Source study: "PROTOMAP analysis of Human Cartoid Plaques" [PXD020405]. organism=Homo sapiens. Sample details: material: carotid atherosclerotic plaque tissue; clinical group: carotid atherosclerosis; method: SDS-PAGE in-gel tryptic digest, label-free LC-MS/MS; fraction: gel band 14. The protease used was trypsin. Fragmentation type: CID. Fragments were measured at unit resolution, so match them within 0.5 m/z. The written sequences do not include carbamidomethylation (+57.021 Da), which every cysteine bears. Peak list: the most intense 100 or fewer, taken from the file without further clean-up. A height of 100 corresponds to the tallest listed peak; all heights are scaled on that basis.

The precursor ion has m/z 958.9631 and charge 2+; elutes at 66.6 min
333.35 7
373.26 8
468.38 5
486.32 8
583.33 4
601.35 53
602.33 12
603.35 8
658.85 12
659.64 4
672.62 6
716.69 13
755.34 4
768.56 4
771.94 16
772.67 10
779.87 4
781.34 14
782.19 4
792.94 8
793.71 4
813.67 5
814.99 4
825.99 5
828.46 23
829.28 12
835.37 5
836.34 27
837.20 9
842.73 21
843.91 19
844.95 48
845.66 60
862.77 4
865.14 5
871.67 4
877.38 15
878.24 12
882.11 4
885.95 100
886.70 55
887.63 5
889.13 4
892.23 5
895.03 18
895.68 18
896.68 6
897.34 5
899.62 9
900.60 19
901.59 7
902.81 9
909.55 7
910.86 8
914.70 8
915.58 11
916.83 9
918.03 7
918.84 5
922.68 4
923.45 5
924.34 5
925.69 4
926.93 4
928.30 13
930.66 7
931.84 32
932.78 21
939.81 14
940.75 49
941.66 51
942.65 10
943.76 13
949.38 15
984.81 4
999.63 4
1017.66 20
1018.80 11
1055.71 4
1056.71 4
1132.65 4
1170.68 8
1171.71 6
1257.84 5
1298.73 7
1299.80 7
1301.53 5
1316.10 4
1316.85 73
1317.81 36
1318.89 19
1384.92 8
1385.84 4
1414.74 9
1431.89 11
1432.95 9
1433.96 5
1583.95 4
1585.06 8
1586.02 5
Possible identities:
1. LDKEN(deam)AIDRAEQAEADK (confidence 0.50)
2. LDKEN(deam)ALDRAEQAEADK (confidence 0.50)
Ion assignments under the best match:
b16++ 885.95
y12 1316.85
b5 601.35
y15++ 844.95
y12 M+1 1317.81
y9 1017.66
b8 900.60
y14++ 781.34
y13++ 716.69
b5 M+1 602.33
y9 M+1 1018.80
y13 1431.89
y13 M+1 1432.95
y13-NH3 1414.74
y16++ 902.81
b14 1585.06
b12 1384.92
b4 486.32
y12-NH3 1299.80
y3 333.35
y12-H2O 1298.73
b8 M+1 901.59
b6 672.62
b4-H2O 468.38
b14 M+1 1586.02
b7-NH3 768.56
b5-H2O 583.33
b12 M+1 1385.84
y9-H2O 999.63
y10 1132.65